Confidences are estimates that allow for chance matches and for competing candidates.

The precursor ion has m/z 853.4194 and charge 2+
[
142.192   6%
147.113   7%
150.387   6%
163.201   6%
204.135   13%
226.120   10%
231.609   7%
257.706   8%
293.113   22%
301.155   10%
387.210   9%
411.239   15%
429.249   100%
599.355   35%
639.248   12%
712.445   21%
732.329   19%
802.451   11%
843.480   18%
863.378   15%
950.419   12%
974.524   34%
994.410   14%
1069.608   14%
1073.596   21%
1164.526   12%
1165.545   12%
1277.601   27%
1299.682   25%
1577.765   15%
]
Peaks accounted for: y1 = 147.11, y2 = 204.14, y5 = 429.25, y7 = 599.36, y8 = 712.45, y9 = 843.48, y10 = 974.52, y11 = 1073.60, y15 = 1577.77, b6 = 732.33, b7 = 863.38, b8 = 994.41, b10 = 1164.53, b11 = 1277.60, b2-H2O = 226.12
Match: KDC(+58.01)EVVMMIGLPGAGK
Chance of being right: 0.99
Could also be: -
Mods: carboxymethylation on C3 | Intensity explained: 67% | Bond coverage: 10 of 15 | From protein: Heterogeneous nuclear ribonucleoprotein U (Hnrnpu, Q8VEK3) | Protein's organism: Mus musculus | Order not fixed by the main ion series: D2-V5, P12-A14

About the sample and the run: The material is from Mus musculus. Recorded for this sample: material: CD4+ T cells. Proteins were digested with trypsin. MS/MS acquired on Orbitrap Fusion.